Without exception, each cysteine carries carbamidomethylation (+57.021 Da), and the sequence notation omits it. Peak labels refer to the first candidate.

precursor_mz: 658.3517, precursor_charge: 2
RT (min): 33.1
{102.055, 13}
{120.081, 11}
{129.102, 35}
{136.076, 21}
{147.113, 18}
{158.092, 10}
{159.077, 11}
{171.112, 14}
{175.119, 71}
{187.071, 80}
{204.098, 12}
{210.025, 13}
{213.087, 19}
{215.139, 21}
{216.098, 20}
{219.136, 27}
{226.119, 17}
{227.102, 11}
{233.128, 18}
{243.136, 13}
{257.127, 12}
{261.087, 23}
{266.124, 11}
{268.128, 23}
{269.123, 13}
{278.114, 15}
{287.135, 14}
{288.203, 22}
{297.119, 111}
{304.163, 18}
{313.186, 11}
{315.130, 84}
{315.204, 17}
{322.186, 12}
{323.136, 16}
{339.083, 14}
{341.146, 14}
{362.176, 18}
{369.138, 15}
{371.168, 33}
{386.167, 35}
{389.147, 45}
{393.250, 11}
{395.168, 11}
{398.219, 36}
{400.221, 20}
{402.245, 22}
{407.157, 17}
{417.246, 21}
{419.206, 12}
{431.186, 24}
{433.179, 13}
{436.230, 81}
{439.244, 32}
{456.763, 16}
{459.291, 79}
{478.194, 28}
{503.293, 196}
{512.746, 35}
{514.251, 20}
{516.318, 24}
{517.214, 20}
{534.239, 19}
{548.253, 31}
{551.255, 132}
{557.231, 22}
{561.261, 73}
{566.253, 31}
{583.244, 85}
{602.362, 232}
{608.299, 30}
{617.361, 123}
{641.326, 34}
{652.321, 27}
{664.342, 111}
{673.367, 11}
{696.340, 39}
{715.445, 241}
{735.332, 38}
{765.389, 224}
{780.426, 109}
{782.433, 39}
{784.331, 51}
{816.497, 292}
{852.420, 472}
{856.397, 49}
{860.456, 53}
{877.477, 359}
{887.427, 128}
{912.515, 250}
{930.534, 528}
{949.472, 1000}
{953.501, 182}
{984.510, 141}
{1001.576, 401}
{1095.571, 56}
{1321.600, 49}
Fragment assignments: {"y1 +R": 175.119, "y2 +I": 288.203, "y3 +N": 402.245, "y4 +T": 503.293, "y5 +V": 602.362, "y6 +L": 715.445, "y7 +T": 816.497, "y8 +N": 930.534, "y9 +A": 1001.576, "b2 +[Formyl]-GT": 187.071, "b3 +Q": 315.130, "b4 +A": 386.167, "y1-NH3": 158.092, "y8-H2O^2": 456.763, "b3-H2O": 297.119, "b4-NH3": 369.138, "b6-H2O": 583.244, "a2": 159.077, "a3": 287.135, "internal ANTL": 400.221}
Putative peptide: [Formyl]-GTQANTLVTNIR (fair, 75%); alternatively GT[Formyl]QANTLVTNIR (speculative, 5%)
Same sequence; the site is what is uncertain.
Species: Chlamydomonas reinhardtii

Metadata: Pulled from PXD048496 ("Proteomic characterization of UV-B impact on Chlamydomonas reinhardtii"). The sample was taken from Chlamydomonas reinhardtii. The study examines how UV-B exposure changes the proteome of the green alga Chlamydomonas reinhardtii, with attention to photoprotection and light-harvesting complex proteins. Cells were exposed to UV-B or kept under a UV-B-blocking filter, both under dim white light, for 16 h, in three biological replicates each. Experimental condition: material: cells, membrane-enriched pellet; treatment: UV-B; time: 16 h; medium: High Salt Medium. Digest: trypsin. The instrument used was Q Exactive HF.